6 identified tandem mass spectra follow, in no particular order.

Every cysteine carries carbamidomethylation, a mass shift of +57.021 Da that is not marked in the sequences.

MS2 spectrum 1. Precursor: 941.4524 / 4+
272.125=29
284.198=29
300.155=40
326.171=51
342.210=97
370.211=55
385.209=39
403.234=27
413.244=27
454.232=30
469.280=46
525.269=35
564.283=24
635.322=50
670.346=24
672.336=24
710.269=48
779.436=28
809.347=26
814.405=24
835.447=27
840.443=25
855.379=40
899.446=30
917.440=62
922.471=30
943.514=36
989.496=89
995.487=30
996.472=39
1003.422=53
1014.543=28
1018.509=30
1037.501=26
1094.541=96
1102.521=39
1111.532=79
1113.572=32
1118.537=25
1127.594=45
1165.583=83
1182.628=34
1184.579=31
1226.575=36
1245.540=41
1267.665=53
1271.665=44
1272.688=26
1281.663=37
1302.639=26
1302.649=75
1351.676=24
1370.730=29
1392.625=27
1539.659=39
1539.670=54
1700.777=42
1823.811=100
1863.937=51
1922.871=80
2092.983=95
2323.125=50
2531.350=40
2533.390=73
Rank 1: AANIVFDDAPIDQAVEGIVNGIFFNQGHVCCAGSR via the M+1 peak - 90%
Matched peaks:
272.125=29 (?)
284.198=29 (?)
300.155=40 (internal-AVE)
326.171=51 (internal-PID)
342.210=97 (?)
370.211=55 (b4)
385.209=39 (?)
403.234=27 (?)
413.244=27 (?)
454.232=30 (internal-PIDQ)
469.280=46 (b5)
525.269=35 (internal-PIDQA)
564.283=24 (?)
635.322=50 (?)
670.346=24 (?)
672.336=24 (?)
710.269=48 (y6)
779.436=28 (?)
809.347=26 (y7)
814.405=24 (?)
835.447=27 (?)
840.443=25 (?)
855.379=40 (y15^2+)
899.446=30 (?)
917.440=62 (b9)
922.471=30 (?)
943.514=36 (?)
989.496=89 (?)
995.487=30 (?)
996.472=39 (b10-18)
1003.422=53 (y9)
1014.543=28 (?)
1018.509=30 (?)
1037.501=26 (?)
1094.541=96 (?)
1102.521=39 (y20-18^2+)
1111.532=79 (y20^2+)
1113.572=32 (?)
1118.537=25 (?)
1127.594=45 (b11)
1165.583=83 (?)
1182.628=34 (?)
1184.579=31 (?)
1226.575=36 (?)
1245.540=41 (y11)
1267.665=53 (?)
1271.665=44 (?)
1272.688=26 (?)
1281.663=37 (?)
1302.639=26 (?)
1302.649=75 (?)
1351.676=24 (?)
1370.730=29 (?)
1392.625=27 (?)
1539.659=39 (y13)
1539.670=54 (?)
1700.777=42 (?)
1823.811=100 (y16)
1863.937=51 (?)
1922.871=80 (y17)
2092.983=95 (y19)
2323.125=50 (?)
2531.350=40 (?)
2533.390=73 (?)

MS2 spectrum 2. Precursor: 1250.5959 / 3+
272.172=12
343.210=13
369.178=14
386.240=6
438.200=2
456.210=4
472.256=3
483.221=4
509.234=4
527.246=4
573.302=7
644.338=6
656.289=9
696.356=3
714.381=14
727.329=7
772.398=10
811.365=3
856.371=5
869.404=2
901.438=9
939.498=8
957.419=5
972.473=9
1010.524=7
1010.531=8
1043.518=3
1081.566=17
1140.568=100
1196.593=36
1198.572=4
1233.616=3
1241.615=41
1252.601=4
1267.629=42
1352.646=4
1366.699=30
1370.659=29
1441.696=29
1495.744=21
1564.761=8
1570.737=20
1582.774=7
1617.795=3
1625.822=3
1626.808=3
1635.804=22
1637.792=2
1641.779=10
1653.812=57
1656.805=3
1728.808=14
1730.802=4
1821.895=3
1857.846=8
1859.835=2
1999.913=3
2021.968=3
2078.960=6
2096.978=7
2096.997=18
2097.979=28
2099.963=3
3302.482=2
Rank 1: K(+14.02)ATAPSGSPQAADAVESAPAAESAEAETPAAEQATEAPR - 85%
Matched peaks:
272.172=12 (y2)
343.210=13 (y3)
369.178=14 (internal-PAAE)
386.240=6 (b4)
438.200=2 (?)
456.210=4 (internal-PAAES)
472.256=3 (y4)
483.221=4 (internal-PQAAD)
509.234=4 (?)
527.246=4 (internal-PAAESA)
573.302=7 (y5)
644.338=6 (y6)
656.289=9 (?)
696.356=3 (?)
714.381=14 (b8)
727.329=7 (?)
772.398=10 (y7)
811.365=3 (?)
856.371=5 (?)
869.404=2 (?)
901.438=9 (y8)
939.498=8 (b10)
957.419=5 (?)
972.473=9 (y9)
1010.524=7 (b11)
1010.531=8 (?)
1043.518=3 (y10)
1081.566=17 (b12)
1140.568=100 (y11)
1196.593=36 (b13)
1198.572=4 (?)
1233.616=3 (?)
1241.615=41 (y12)
1252.601=4 (?)
1267.629=42 (b14)
1352.646=4 (y13-18)
1366.699=30 (b15)
1370.659=29 (y13)
1441.696=29 (y14)
1495.744=21 (b16)
1564.761=8 (b17-18)
1570.737=20 (y15)
1582.774=7 (b17)
1617.795=3 (?)
1625.822=3 (a18)
1626.808=3 (?)
1635.804=22 (b18-18)
1637.792=2 (?)
1641.779=10 (y16)
1653.812=57 (b18)
1656.805=3 (?)
1728.808=14 (y17)
1730.802=4 (b37-18^2+)
1821.895=3 (b20)
1857.846=8 (y18)
1859.835=2 (?)
1999.913=3 (y20)
2021.968=3 (b22)
2078.960=6 (y21-18)
2096.978=7 (y21)
2096.997=18 (?)
2097.979=28 (?)
2099.963=3 (?)
3302.482=2 (?)

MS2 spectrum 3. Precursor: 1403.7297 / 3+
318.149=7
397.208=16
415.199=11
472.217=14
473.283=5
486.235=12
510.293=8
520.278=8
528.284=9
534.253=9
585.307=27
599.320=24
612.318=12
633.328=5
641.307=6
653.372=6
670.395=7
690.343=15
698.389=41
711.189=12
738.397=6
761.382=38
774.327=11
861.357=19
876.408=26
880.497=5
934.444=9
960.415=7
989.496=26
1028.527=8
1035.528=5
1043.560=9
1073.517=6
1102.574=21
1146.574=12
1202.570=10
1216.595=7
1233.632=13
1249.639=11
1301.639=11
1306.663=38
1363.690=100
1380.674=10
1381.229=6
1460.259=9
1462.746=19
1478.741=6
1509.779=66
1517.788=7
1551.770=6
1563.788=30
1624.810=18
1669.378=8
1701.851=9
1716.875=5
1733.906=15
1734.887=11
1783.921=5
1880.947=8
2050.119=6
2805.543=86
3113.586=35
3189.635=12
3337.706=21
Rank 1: AVDWLLPALDPPPIDNNWWLFGLTVGGFLLDAGVETER via the M+2 peak - 98%
Matched peaks:
318.149=7 (?)
397.208=16 (internal-PALD)
415.199=11 (internal-DWL)
472.217=14 (b4)
473.283=5 (?)
486.235=12 (y9-18^2+)
510.293=8 (?)
520.278=8 (internal-PPPID)
528.284=9 (internal-DWLL)
534.253=9 (y4)
585.307=27 (b5)
599.320=24 (?)
612.318=12 (?)
633.328=5 (y5)
641.307=6 (?)
653.372=6 (?)
670.395=7 (a6)
690.343=15 (y6)
698.389=41 (b6)
711.189=12 (?)
738.397=6 (?)
761.382=38 (y7)
774.327=11 (?)
861.357=19 (?)
876.408=26 (y8)
880.497=5 (?)
934.444=9 (?)
960.415=7 (?)
989.496=26 (y9)
1028.527=8 (?)
1035.528=5 (?)
1043.560=9 (?)
1073.517=6 (?)
1102.574=21 (y10)
1146.574=12 (?)
1202.570=10 (?)
1216.595=7 (?)
1233.632=13 (?)
1249.639=11 (y11)
1301.639=11 (?)
1306.663=38 (y12)
1363.690=100 (y13)
1380.674=10 (?)
1381.229=6 (?)
1460.259=9 (y26^2+)
1462.746=19 (y14)
1478.741=6 (?)
1509.779=66 (?)
1517.788=7 (?)
1551.770=6 (?)
1563.788=30 (y15)
1624.810=18 (?)
1669.378=8 (?)
1701.851=9 (?)
1716.875=5 (y17-17)
1733.906=15 (y17)
1734.887=11 (?)
1783.921=5 (?)
1880.947=8 (y18)
2050.119=6 (?)
2805.543=86 (?)
3113.586=35 (y28)
3189.635=12 (?)
3337.706=21 (?)

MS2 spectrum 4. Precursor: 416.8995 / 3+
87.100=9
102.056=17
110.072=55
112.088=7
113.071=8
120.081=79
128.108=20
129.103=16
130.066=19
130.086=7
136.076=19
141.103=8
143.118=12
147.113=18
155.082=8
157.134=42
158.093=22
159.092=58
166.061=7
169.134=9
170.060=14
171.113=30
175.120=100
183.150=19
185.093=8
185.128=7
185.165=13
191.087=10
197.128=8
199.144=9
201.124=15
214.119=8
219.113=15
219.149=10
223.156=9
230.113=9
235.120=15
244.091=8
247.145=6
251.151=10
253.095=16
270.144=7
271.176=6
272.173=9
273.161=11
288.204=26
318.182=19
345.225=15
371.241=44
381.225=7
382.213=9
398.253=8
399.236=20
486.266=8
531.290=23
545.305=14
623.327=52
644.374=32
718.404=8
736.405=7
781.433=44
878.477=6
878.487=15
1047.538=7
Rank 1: ALWPHLADAVR - 99%
Matched peaks:
87.100=9 (?)
102.056=17 (?)
110.072=55 (imm H)
112.088=7 (imm R-17)
113.071=8 (?)
120.081=79 (?)
128.108=20 (?)
129.103=16 (?)
130.066=19 (?)
130.086=7 (?)
136.076=19 (?)
141.103=8 (?)
143.118=12 (?)
147.113=18 (?)
155.082=8 (?)
157.134=42 (a2)
158.093=22 (y1-17)
159.092=58 (imm W)
166.061=7 (?)
169.134=9 (?)
170.060=14 (?)
171.113=30 (?)
175.120=100 (y1)
183.150=19 (?)
185.093=8 (?)
185.128=7 (b2)
185.165=13 (?)
191.087=10 (?)
197.128=8 (?)
199.144=9 (?)
201.124=15 (?)
214.119=8 (?)
219.113=15 (?)
219.149=10 (?)
223.156=9 (?)
230.113=9 (?)
235.120=15 (?)
244.091=8 (?)
247.145=6 (?)
251.151=10 (?)
253.095=16 (?)
270.144=7 (?)
271.176=6 (?)
272.173=9 (?)
273.161=11 (?)
288.204=26 (?)
318.182=19 (?)
345.225=15 (y3)
371.241=44 (?)
381.225=7 (?)
382.213=9 (y7-18^2+)
398.253=8 (?)
399.236=20 (?)
486.266=8 (?)
531.290=23 (y5)
545.305=14 (?)
623.327=52 (?)
644.374=32 (y6)
718.404=8 (b6)
736.405=7 (?)
781.433=44 (y7)
878.477=6 (?)
878.487=15 (y8)
1047.538=7 (y9-17)

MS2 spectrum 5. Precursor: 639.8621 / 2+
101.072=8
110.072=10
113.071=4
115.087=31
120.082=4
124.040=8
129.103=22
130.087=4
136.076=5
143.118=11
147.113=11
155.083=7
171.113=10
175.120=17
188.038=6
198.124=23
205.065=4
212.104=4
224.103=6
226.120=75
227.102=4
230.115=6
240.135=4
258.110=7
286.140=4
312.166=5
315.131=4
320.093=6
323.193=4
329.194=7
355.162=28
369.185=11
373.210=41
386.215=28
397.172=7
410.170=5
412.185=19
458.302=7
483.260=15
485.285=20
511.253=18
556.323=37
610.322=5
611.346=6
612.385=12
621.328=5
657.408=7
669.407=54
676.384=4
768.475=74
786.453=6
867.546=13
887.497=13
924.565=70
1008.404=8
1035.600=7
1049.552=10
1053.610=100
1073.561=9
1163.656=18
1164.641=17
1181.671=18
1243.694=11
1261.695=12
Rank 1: PQEGVVLAVGPGR - 99%
Matched peaks:
101.072=8 (imm Q)
110.072=10 (?)
113.071=4 (?)
115.087=31 (?)
120.082=4 (?)
124.040=8 (?)
129.103=22 (?)
130.087=4 (?)
136.076=5 (?)
143.118=11 (internal-AV-28)
147.113=11 (?)
155.083=7 (internal-GP)
171.113=10 (internal-AV)
175.120=17 (y1)
188.038=6 (?)
198.124=23 (a2)
205.065=4 (?)
212.104=4 (internal-GPG)
224.103=6 (?)
226.120=75 (b2)
227.102=4 (?)
230.115=6 (internal-QE-28)
240.135=4 (?)
258.110=7 (internal-QE)
286.140=4 (internal-EGV)
312.166=5 (y3-17)
315.131=4 (internal-QEG)
320.093=6 (?)
323.193=4 (?)
329.194=7 (y3)
355.162=28 (b3)
369.185=11 (?)
373.210=41 (?)
386.215=28 (y4)
397.172=7 (?)
410.170=5 (?)
412.185=19 (b4)
458.302=7 (?)
483.260=15 (a5)
485.285=20 (y5)
511.253=18 (b5)
556.323=37 (y6)
610.322=5 (b6)
611.346=6 (?)
612.385=12 (?)
621.328=5 (?)
657.408=7 (?)
669.407=54 (y7)
676.384=4 (?)
768.475=74 (y8)
786.453=6 (?)
867.546=13 (y9)
887.497=13 (?)
924.565=70 (y10)
1008.404=8 (?)
1035.600=7 (y11-18)
1049.552=10 (?)
1053.610=100 (y11)
1073.561=9 (?)
1163.656=18 (y12-18)
1164.641=17 (y12-17)
1181.671=18 (y12)
1243.694=11 (?)
1261.695=12 (?)

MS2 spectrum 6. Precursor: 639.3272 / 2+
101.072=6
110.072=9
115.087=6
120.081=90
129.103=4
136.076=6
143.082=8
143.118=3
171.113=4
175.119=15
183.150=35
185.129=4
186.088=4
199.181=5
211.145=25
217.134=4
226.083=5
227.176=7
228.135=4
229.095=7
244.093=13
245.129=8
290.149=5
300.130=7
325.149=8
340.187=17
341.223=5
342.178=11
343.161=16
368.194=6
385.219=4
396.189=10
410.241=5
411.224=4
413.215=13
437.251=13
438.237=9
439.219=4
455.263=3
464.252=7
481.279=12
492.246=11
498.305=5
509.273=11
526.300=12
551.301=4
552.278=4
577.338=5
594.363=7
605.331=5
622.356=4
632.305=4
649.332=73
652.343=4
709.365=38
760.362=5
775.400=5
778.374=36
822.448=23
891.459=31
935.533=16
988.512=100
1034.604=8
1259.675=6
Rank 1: AAFPLEPDVYR - 99%
Matched peaks:
101.072=6 (?)
110.072=9 (?)
115.087=6 (a2)
120.081=90 (imm F)
129.103=4 (?)
136.076=6 (imm Y)
143.082=8 (b2)
143.118=3 (?)
171.113=4 (?)
175.119=15 (y1)
183.150=35 (internal-PL-28)
185.129=4 (?)
186.088=4 (?)
199.181=5 (?)
211.145=25 (internal-PL)
217.134=4 (internal-FP-28)
226.083=5 (?)
227.176=7 (?)
228.135=4 (?)
229.095=7 (?)
244.093=13 (?)
245.129=8 (internal-FP)
290.149=5 (b3)
300.130=7 (?)
325.149=8 (?)
340.187=17 (internal-PLE)
341.223=5 (?)
342.178=11 (?)
343.161=16 (?)
368.194=6 (?)
385.219=4 (?)
396.189=10 (?)
410.241=5 (?)
411.224=4 (?)
413.215=13 (?)
437.251=13 (y3)
438.237=9 (?)
439.219=4 (?)
455.263=3 (?)
464.252=7 (?)
481.279=12 (?)
492.246=11 (?)
498.305=5 (?)
509.273=11 (?)
526.300=12 (?)
551.301=4 (?)
552.278=4 (y4)
577.338=5 (?)
594.363=7 (?)
605.331=5 (?)
622.356=4 (?)
632.305=4 (y5-17)
649.332=73 (y5)
652.343=4 (?)
709.365=38 (?)
760.362=5 (y6-18)
775.400=5 (?)
778.374=36 (y6)
822.448=23 (?)
891.459=31 (y7)
935.533=16 (?)
988.512=100 (y8)
1034.604=8 (?)
1259.675=6 (?)

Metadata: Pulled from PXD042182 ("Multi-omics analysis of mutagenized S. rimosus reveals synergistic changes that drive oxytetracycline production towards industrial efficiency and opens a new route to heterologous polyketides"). In terms of species, the sample is from Streptomyces rimosus subsp. rimosus. Protease for the digest: trypsin. Acquisition was done on Q Exactive HF. Charge deconvolution was applied to those fragments whose charge was readable.